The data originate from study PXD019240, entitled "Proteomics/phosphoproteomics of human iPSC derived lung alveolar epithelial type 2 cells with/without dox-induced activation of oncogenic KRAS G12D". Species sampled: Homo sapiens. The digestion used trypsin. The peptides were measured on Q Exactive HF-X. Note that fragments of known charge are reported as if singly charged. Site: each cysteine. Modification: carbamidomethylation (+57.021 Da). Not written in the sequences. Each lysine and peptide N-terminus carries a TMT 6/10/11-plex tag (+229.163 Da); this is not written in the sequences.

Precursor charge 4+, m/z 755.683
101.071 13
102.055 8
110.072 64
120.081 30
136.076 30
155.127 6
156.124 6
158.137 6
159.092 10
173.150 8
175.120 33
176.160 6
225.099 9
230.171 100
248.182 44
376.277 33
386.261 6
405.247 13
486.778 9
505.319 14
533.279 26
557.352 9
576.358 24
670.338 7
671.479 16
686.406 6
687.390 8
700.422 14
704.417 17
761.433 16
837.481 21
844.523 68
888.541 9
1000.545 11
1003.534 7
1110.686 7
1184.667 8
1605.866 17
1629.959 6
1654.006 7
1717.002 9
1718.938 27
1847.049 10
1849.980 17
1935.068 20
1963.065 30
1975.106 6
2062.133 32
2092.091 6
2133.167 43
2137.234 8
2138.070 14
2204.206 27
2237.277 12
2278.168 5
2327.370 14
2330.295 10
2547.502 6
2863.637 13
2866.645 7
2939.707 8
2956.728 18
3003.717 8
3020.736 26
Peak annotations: y1 at 175.120, y7 at 761.433, y9 at 1003.534, y13 at 1629.959, y14 at 1717.002, b8-CH4SO at 1110.686, immonium Q at 101.071, immonium E at 102.055, immonium F at 120.081, tag ion at 230.171
Candidate peptides:
* RLTVM(ox)SLQESGLKVNQPASFAIR (uncertain, 60%)
Precursor neutral mass: 3018.703 Da